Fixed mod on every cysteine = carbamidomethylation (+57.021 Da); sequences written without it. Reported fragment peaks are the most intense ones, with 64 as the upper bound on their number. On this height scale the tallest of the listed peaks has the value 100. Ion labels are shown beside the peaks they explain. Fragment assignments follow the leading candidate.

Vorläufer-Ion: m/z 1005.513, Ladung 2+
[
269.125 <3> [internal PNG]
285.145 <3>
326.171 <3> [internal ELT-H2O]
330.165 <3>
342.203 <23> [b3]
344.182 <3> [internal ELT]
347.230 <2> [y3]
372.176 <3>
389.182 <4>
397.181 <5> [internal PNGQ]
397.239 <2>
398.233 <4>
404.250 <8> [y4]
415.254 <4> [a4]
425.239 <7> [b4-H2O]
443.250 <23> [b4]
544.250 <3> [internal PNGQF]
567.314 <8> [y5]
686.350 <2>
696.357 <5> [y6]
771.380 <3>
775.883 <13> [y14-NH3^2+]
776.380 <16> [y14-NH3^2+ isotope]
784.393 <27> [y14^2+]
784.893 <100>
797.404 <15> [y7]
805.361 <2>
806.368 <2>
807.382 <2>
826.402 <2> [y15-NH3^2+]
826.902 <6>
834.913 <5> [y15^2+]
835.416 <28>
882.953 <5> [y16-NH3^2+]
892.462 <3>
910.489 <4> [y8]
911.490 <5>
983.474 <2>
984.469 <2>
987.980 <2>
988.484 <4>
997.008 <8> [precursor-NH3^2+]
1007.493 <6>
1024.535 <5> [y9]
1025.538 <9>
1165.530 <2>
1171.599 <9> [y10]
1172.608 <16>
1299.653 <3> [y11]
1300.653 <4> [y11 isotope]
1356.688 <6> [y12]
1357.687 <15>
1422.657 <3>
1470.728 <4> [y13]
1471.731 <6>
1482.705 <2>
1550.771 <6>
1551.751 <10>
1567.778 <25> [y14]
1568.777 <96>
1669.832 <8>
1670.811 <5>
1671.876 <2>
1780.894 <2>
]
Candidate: VELTPNGQFNITEYGTVK (secure)
Mods: none
Elemental formula: C90H140N22O30
Theoretical neutral mass: 2009.0106 Da
Backbone bonds with an ion: 13 of 17
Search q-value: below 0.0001
Organism: Myxococcus xanthus
Measured neutral mass: 2009.011 Da
Order taken from the database: V1-L3, T16-K18

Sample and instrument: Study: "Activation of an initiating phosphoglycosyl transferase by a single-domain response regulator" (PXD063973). The specimen is from Myxococcus xanthus DK 1622. Conditions of this sample: strain: DK1622 background; material: cells. For digestion, trypsin was used. The peptide ions were fragmented by HCD; the mass spectrometer was Orbitrap Exploris 480.